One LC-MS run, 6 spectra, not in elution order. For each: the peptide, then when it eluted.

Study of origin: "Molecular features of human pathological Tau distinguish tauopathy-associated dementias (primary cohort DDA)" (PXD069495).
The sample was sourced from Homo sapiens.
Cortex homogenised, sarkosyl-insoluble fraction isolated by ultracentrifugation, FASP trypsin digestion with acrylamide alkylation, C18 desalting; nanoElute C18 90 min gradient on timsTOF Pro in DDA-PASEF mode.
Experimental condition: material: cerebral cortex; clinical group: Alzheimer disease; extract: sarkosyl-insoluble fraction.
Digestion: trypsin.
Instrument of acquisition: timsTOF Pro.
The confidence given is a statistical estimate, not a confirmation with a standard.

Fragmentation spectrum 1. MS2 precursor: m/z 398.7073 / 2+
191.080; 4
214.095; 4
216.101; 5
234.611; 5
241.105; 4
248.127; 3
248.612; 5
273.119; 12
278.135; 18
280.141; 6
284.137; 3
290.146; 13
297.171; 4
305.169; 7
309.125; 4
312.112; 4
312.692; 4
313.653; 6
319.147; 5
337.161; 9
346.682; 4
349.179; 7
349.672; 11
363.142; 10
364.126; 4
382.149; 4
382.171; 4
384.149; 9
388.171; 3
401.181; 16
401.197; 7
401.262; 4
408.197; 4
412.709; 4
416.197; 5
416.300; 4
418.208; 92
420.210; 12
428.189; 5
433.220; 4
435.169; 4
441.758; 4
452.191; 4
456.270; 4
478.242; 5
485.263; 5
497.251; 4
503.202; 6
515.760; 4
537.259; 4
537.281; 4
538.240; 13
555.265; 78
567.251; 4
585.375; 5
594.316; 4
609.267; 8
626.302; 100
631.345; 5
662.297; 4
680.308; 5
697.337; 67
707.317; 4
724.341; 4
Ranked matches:
- VAAHQDR	99%
Peak labels: 273.119 is y2-NH3, 278.135 is y4 2+, 280.141 is internal AAH, 290.146 is y2, 313.653 is y5 2+, 337.161 is internal AHQ, 401.181 is y3-NH3, 408.197 is internal AAHQ, 418.208 is y3, 452.191 is internal AHQD, 537.259 is y4-H2O, 538.240 is y4-NH3, 555.265 is y4, 609.267 is y5-NH3, 626.302 is y5, 680.308 is y6-NH3, 697.337 is y6
Retention time: 26.8 min

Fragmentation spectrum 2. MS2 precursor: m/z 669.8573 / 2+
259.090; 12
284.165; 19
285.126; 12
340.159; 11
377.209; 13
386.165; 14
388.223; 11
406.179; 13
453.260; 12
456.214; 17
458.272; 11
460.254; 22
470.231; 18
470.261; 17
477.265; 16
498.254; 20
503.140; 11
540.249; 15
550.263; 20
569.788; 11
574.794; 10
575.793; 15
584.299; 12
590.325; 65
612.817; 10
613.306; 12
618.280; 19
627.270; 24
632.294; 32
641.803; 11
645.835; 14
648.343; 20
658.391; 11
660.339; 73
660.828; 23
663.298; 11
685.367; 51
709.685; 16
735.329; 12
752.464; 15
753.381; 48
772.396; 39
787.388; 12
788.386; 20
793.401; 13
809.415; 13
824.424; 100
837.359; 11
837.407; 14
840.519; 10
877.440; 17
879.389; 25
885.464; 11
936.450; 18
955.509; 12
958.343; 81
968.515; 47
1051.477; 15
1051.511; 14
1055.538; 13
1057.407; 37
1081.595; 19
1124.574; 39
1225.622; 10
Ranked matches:
- LTSNVAYGSTGIR	99%
Peak labels: 284.165 is b3-H2O, 498.254 is b5-NH3, 590.325 is y6, 613.306 is y12 2+, 753.381 is y7, 788.386 is b8-H2O, 824.424 is y8, 1051.511 is b11, 1124.574 is y11, 1225.622 is y12
Retention time: 36.4 min

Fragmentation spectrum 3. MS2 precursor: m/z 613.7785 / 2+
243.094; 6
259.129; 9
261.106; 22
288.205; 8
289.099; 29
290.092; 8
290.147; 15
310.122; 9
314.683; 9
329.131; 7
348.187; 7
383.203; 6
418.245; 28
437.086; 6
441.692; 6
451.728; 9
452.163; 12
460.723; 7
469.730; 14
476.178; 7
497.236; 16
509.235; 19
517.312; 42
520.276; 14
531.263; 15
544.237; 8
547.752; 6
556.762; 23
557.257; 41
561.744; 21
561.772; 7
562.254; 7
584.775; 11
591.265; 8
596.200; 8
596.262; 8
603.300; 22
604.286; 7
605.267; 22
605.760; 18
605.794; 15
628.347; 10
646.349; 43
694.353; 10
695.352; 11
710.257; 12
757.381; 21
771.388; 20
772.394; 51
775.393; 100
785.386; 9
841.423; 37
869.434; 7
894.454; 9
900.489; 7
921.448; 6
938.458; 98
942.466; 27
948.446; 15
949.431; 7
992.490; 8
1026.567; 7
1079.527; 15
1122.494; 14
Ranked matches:
- NC(pam)YEEVKDR	99%
Peak labels: 261.106 is a2, 289.099 is b2, 290.147 is y2, 418.245 is y3, 452.163 is b3, 460.723 is y7-H2O 2+, 469.730 is y7 2+, 517.312 is y4, 547.752 is y8-H2O 2+, 556.762 is y8 2+, 605.267 is p-NH3 2+, 628.347 is y5-H2O, 646.349 is y5, 710.257 is b5, 757.381 is y6-H2O, 775.393 is y6, 921.448 is y7-NH3, 938.458 is y7
Retention time: 23.4 min

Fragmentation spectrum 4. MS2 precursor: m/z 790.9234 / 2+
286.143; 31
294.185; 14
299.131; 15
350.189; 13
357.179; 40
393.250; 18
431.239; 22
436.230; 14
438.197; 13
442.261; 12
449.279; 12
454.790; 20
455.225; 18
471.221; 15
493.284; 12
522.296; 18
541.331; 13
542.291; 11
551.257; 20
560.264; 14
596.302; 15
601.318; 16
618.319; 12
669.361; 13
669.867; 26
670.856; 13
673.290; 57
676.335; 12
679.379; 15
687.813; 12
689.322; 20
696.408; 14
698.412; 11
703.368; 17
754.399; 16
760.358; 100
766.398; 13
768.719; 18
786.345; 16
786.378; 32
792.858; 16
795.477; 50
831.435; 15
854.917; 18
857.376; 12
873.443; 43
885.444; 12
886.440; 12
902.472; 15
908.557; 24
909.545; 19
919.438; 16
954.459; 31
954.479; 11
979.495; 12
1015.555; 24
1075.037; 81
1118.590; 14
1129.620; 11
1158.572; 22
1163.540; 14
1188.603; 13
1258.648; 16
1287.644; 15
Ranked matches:
- KDPNKLVLC(triox)EVFK	90%
Peak labels: 294.185 is y2, 393.250 is y3, 438.197 is b4-NH3, 454.790 is b8 2+, 455.225 is b4, 522.296 is y4, 669.361 is y11 2+, 673.290 is y5, 679.379 is b6-NH3, 696.408 is b6, 786.378 is y6, 795.477 is b7, 885.444 is y7, 908.557 is b8, 1188.603 is b10, 1287.644 is b11
Retention time: 62.4 min

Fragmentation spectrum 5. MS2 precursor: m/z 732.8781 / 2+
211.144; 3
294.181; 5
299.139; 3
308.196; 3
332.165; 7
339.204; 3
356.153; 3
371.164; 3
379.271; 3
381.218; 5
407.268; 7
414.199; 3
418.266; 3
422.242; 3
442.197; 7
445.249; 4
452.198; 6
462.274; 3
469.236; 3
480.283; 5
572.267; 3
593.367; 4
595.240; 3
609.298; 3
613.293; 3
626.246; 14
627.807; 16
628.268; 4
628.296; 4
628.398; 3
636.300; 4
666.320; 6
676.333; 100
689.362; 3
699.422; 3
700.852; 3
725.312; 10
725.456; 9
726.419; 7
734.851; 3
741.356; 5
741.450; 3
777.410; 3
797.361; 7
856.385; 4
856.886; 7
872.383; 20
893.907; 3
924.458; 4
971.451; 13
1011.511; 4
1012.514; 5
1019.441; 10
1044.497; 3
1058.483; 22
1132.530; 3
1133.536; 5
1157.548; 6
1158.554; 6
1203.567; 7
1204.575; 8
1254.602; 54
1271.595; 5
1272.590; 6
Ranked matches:
- LPPVSVFVC(pam)C(pam)MK	99%
Peak labels: 211.144 is b2, 294.181 is internal PPV, 308.196 is b3, 379.271 is a4, 407.268 is b4, 452.198 is y3, 480.283 is internal PPVSV, 593.367 is b6, 595.240 is internal FVC(pam)C(pam), 626.246 is y4, 627.807 is y10 2+, 676.333 is y11 2+, 725.312 is y5, 872.383 is y6, 971.451 is y7, 1058.483 is y8, 1157.548 is y9, 1158.554 is y9 isotope, 1254.602 is y10
Retention time: 76.3 min

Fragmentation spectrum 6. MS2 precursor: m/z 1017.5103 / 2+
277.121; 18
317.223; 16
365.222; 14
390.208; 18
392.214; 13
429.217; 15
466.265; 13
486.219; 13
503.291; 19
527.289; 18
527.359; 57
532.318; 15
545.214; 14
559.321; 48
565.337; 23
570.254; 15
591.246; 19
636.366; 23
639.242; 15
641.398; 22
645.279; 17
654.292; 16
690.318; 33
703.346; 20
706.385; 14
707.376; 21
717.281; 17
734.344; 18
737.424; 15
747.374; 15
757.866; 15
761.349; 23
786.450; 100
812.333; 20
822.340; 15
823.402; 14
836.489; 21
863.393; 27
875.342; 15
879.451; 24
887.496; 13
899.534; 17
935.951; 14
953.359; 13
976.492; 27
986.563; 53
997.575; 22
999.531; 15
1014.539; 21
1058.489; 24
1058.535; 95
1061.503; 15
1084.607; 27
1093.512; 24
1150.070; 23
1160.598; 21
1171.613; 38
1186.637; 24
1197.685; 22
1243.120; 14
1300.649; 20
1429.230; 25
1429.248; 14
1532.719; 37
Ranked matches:
- FELLGC(pam)ELN(deam)GC(pam)ANPLGLK	95%
Peak labels: 277.121 is b2, 317.223 is y3, 390.208 is b3, 503.291 is b4, 527.359 is y5, 641.398 is y6, 734.344 is b6, 757.866 is y14-NH3 2+, 863.393 is b7, 879.451 is y16 2+, 976.492 is b8, 1058.535 is y10, 1171.613 is y11, 1300.649 is y12
Retention time: 94.4 min